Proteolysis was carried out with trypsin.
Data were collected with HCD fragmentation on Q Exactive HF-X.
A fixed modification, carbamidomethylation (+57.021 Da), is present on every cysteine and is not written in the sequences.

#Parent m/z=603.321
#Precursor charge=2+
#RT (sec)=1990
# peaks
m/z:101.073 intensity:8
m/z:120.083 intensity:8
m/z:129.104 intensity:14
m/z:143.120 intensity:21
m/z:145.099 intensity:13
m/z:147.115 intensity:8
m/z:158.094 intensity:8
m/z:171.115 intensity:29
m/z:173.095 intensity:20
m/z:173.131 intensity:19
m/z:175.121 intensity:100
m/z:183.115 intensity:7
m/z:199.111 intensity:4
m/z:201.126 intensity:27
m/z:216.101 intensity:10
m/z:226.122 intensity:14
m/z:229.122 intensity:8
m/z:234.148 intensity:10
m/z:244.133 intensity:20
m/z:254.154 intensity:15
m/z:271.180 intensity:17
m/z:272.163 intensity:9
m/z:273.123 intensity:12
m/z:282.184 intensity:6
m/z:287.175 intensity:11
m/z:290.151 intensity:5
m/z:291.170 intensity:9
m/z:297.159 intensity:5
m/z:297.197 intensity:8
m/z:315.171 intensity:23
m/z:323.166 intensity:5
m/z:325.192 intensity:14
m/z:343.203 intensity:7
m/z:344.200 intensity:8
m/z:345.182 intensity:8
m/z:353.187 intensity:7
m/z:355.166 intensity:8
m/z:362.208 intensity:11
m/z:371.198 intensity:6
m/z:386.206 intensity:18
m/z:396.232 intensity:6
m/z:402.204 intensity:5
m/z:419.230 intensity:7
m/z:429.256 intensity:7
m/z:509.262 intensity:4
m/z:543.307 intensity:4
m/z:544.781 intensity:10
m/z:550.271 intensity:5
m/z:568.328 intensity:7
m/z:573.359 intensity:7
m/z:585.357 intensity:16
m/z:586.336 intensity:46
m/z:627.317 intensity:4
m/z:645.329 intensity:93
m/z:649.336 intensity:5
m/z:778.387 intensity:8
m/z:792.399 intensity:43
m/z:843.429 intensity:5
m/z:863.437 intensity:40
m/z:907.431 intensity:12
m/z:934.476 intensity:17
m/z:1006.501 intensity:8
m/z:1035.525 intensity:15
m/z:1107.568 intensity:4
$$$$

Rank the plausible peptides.
VATAAFPEQSGK
Chance of being right: 0.99

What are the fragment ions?
ion	m/z
y6	645.329
y7	792.399
y8	863.437
b2	171.115
int. ATAA	315.171
a2	143.120
int. ATA	244.133
y9	934.476
y10	1035.525
b3-H2O	254.154
int. ATA-H2O	226.122
b4-H2O	325.192
y1-H2O	129.104
int. QSG	273.123
y11-H2O^2+	544.781
b3	272.163
y3	291.170
y1	147.115
F immonium	120.083
int. PEQ	355.166
Q immonium	101.073
y4	419.230
b4	343.203
b5-H2O	396.232
y6^2+	323.166
y4-NH3	402.204
y6-H2O	627.317
y10-H2O^2+	509.262
Another precursor seems to contribute: VTVEEVNAAM[Oxidation]K [z=2] - b2 201.126, y5 550.271, y7 778.387, y8 907.431, y9 1006.501